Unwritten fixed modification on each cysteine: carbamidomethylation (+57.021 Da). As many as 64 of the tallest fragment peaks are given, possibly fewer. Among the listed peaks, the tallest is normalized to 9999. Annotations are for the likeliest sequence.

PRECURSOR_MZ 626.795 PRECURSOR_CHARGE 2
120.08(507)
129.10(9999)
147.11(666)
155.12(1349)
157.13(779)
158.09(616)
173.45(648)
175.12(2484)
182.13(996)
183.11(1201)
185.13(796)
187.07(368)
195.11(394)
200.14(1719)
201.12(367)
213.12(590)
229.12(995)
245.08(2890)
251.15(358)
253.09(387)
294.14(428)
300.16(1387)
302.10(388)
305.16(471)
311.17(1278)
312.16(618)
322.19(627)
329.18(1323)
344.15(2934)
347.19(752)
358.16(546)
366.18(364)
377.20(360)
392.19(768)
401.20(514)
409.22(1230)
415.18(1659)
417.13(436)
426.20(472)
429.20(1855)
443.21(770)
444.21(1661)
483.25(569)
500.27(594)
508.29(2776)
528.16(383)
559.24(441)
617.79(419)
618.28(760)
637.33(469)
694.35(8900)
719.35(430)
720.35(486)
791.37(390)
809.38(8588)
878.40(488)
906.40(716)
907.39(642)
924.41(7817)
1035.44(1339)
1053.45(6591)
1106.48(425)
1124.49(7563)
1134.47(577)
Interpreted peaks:
175.12	y1 +R
322.19	y2 +F
409.22	y3 +S
508.29	y4 +V
637.33	y5 +E
694.35	y6 +G
809.38	y7 +D
924.41	y8 +N[Deamidated]
1053.45	y9 +E
1124.49	y10 +A
200.14	b2 +KA
329.18	b3 +E
444.21	b4 +N[Deamidated]
559.24	b5 +D
158.09	y1-NH3
305.16	y2-NH3
392.19	y3-NH3
791.37	y7-H2O
906.40	y8-H2O
907.39	y8-NH3
1035.44	y9-H2O
1106.48	y10-H2O
182.13	b2-H2O
183.11	b2-NH3
311.17	b3-H2O
312.16	b3-NH3
426.20	b4-H2O
617.79	parent-H2O^2
618.28	parent-NH3^2
187.07	internal GE
201.12	internal EV-CO
229.12	internal EV
245.08	internal EN[Deamidated]
302.10	internal DGE
417.13	internal EN[Deamidated]DG
120.08	F immonium
What it could be:
1) KAEN[Deamidated]DGEVSFR (0.99)
Modifications: deamidation on N4
Chemical formula: C52H81N15O21
Calculated mass: 1251.5731 Da
Explained intensity: 69%
Source protein: DNA-directed RNA polymerase subunit beta' (rpoC, Q8RHI7)
Protein positions: 909-919
Species: Fusobacterium nucleatum

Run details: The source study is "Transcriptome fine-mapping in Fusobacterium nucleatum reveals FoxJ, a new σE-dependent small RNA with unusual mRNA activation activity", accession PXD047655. Source organism: Fusobacterium nucleatum subsp. nucleatum ATCC 23726. Conditions of this sample: strain: ATCC 23726; material: cells; genome: NZ_CP028109.1. Digest: trypsin. Mass spectrometer Orbitrap Fusion, fragmentation HCD.